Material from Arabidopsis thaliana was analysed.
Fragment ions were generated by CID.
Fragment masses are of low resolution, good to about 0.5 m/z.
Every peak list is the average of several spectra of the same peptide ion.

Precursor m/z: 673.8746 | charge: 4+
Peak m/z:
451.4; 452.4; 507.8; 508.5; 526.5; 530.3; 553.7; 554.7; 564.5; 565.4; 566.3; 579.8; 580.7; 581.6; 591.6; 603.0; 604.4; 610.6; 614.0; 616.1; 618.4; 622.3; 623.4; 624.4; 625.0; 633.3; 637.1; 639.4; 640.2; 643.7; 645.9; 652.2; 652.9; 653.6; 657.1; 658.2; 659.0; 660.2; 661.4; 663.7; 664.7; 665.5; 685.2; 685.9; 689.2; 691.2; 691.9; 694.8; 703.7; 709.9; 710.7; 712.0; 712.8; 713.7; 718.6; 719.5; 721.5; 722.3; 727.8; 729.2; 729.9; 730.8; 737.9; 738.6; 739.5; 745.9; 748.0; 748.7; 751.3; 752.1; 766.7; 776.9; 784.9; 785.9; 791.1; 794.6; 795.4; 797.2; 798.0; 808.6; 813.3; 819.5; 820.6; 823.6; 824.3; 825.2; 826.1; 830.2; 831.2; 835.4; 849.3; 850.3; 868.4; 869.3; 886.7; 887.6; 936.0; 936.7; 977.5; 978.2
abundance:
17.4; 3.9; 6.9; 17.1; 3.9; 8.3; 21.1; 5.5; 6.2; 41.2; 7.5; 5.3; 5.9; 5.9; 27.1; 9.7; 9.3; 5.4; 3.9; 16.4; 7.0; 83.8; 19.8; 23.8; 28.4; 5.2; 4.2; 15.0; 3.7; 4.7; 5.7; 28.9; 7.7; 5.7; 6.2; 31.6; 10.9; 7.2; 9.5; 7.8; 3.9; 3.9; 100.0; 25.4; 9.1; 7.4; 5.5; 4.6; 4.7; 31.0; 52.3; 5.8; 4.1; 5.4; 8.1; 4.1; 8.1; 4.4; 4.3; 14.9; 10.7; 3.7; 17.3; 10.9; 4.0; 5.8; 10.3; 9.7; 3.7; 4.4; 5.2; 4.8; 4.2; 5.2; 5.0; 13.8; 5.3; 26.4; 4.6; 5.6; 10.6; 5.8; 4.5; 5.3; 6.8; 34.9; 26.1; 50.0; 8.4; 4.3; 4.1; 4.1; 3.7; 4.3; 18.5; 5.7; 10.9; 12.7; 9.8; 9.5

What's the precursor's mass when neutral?
Neutral mass: 2691.469 Da; formula: (m/z − 1.00728) × 4.

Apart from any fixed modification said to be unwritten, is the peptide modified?
Yes, it bears an iTRAQ 8-plex tag on the N-terminus and an iTRAQ 8-plex tag on K21.

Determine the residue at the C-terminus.
Lysine (K).

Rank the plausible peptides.
[+304.2054]-EASHVEGFSPELALVTVGGGK[+304.2054] [99%]

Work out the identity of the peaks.
451.4 = y1 | 452.4 = y1+i | 508.5 = y2 | 565.4 = y3 | 566.3 = y3+i | 604.4 = y4-H2O | 622.3 = y4 | 623.4 = y4+i | 625.0 = b9²⁺ | 721.5 = y5 | 722.3 = y5+i | 737.9 = b11²⁺ | 794.6 = b12²⁺ | 830.2 = b13²⁺ | 886.7 = b14²⁺ | 936.0 = b15²⁺

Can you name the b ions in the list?
b9, b11, b12, b13, b14 and b15.